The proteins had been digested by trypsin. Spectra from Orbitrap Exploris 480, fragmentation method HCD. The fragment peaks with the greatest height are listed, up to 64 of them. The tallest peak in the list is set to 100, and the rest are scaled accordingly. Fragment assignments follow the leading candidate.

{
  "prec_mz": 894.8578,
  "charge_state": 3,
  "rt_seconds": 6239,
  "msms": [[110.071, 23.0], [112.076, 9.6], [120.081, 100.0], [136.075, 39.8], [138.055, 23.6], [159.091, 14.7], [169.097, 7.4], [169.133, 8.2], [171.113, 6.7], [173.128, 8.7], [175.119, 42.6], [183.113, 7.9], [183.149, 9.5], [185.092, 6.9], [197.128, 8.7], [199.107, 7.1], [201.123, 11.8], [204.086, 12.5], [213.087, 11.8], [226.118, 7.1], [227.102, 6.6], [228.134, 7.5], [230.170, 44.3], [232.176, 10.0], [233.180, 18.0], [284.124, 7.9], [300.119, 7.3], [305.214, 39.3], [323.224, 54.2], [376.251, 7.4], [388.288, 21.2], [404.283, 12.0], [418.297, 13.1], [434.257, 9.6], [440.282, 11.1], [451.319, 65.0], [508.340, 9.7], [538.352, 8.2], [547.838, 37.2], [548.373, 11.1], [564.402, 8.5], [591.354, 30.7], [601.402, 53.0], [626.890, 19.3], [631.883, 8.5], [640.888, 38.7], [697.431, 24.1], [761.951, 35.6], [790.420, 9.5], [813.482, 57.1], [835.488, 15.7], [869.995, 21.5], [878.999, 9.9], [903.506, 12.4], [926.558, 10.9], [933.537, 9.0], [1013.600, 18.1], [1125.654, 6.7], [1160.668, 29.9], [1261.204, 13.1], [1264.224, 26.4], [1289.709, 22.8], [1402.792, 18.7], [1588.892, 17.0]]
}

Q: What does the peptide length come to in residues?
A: 18 residues in total.

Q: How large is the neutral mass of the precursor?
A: 2681.552 Da, obtained as 3 × (m/z − 1.00728).

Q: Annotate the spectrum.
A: {"120.081": "immonium F", "173.128": "internal SI-CO", "175.119": "y1", "183.113": "internal SI-H2O", "185.092": "internal PD-CO", "201.123": "internal SI", "213.087": "internal PD", "300.119": "internal PDS", "305.214": "whole tag", "434.257": "b1", "547.838": "b4²⁺", "591.354": "b5²⁺", "601.402": "y5", "631.883": "b6-H2O²⁺", "640.888": "b6²⁺", "697.431": "b7²⁺", "761.951": "b8²⁺", "813.482": "y7", "835.488": "b9²⁺", "869.995": "b10-H2O²⁺", "878.999": "b10²⁺", "926.558": "y8", "1013.600": "y9", "1160.668": "y10", "1289.709": "y11", "1402.792": "y12", "1588.892": "y14"}

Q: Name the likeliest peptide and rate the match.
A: (+304.21)-EK(+304.21)LDSVIEFSIPDSLLIR
Conf.: 99%
Not ruled out: -

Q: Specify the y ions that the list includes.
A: y1, y5, y7, y8, y9, y10, y11, y12 and y14.